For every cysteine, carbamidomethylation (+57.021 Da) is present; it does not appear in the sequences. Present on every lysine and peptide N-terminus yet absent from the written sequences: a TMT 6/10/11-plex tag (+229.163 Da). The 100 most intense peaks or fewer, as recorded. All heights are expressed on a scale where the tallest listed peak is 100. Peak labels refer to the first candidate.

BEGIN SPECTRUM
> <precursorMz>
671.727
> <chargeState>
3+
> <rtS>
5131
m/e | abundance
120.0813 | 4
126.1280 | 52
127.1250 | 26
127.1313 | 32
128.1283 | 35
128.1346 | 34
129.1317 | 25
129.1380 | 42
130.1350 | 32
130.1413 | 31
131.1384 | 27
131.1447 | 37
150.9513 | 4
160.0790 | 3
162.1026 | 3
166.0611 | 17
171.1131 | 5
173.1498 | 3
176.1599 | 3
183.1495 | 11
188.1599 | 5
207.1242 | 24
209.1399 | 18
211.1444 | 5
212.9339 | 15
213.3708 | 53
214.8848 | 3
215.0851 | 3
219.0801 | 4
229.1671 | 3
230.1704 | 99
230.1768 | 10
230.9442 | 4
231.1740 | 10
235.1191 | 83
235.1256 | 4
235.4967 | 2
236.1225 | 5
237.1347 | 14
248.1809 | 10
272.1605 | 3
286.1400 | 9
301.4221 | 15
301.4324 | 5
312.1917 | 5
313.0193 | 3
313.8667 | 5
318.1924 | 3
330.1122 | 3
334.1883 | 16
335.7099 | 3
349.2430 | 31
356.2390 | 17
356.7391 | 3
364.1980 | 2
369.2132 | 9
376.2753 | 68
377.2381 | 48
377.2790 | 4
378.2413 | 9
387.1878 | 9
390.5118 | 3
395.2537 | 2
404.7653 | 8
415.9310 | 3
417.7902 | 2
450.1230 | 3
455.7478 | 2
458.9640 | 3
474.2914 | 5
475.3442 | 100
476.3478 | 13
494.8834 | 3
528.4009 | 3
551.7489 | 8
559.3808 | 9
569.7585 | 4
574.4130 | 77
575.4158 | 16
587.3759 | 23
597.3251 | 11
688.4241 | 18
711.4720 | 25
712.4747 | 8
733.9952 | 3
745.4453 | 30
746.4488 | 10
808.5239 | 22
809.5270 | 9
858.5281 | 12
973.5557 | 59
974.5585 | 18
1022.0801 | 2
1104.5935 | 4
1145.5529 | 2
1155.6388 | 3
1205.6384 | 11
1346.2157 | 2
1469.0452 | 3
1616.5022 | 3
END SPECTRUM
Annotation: y1 376.2753, y2 475.3442, y3 574.4130, y4 711.4720, y4^2 356.2390, y5 808.5239, y5^2 404.7653, y8 1155.6388, b1 377.2381, b2 474.2914, b3 587.3759, b4 688.4241, b5 745.4453, b6 858.5281, b7 973.5557, b8 1104.5935, b9 1205.6384, a1 349.2430, a3 559.3808, int. GL 171.1131, int. PL-CO 183.1495, int. PH-CO 207.1242, int. HV-CO 209.1399, int. PL 211.1444, int. PH 235.1191, int. HV 237.1347, int. LTG 272.1605, int. GLD 286.1400, int. PLT 312.1917, int. PHV 334.1883, int. PLTG 369.2132, int. TGLD 387.1878, int. PLTGLD 597.3251, F immonium 120.0813, tag ion 230.1704, tag reporter 126.1280, tag reporter 127.1250, tag reporter 127.1313, tag reporter 128.1283, tag reporter 128.1346, tag reporter 129.1317, tag reporter 129.1380, tag reporter 130.1350, tag reporter 130.1413, tag reporter 131.1384, tag reporter 131.1447, tag ion isotope 231.1740, int. PH isotope 236.1225, y4^2 isotope 356.7391, y1 isotope 377.2790, b1 isotope 378.2413, y2 isotope 476.3478, y3 isotope 575.4158, y4 isotope 712.4747, b5 isotope 746.4488, y5 isotope 809.5270, b7 isotope 974.5585
Rank 1: FPLTGLDMTPHVVK (confidence 0.99)
Mods: only the fixed ones; Elemental formula: C88[13C]8H155N19[15N]2O23S; Intensity explained: 85%; Cleavages seen: 13 of 13; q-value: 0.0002; Source protein: ubiquitinyl hydrolase 1 (Usp31, E9Q6Y8); Location: 657-670

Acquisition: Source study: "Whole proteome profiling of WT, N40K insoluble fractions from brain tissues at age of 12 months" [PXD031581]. Material from Mus musculus was analysed. Sample conditions: run type: fraction series; material: hippocampus; time: 12 months of age; extract: RIPA-insoluble fraction (8 M urea, 2% SDS); tmt mix: wild type and N40K transgenic; fraction: 36. The protease here was trypsin. Acquisition details: instrument Q Exactive HF, fragmentation HCD.